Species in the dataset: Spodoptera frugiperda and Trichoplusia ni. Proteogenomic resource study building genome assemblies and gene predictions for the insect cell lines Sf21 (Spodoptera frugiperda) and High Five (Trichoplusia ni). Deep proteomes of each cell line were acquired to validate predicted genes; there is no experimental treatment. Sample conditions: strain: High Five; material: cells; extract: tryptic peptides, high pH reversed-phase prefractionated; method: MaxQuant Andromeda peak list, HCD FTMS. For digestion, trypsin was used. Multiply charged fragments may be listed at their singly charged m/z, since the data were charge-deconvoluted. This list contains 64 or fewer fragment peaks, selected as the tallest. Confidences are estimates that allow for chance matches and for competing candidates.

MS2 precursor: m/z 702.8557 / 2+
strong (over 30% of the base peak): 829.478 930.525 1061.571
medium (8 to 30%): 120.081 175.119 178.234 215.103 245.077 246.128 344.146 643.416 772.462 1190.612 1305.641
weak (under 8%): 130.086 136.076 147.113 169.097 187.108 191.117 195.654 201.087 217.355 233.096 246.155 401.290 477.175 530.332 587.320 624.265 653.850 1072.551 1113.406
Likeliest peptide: VDEMTGELEILR
Estimated probability: 0.99
Elemental formula: C59H101N15O22S
Error: +0.2 ppm
Cleavages seen: 10 of 11
Protein match: JNK-interacting protein 3 (LOC113506656, A0A7E5WWT9)
Protein positions: 369-380
Taxon: Trichoplusia ni
Precursor neutral mass: 1403.697 Da
Identified fragments:
mz,ion
175.119,y1
187.108,a2
215.103,b2
233.096,int MT
245.077,int DE
344.146,b3
401.290,y3
530.332,y4
643.416,y5
772.462,y6
829.478,y7
930.525,y8
1061.571,y9
1190.612,y10
1305.641,y11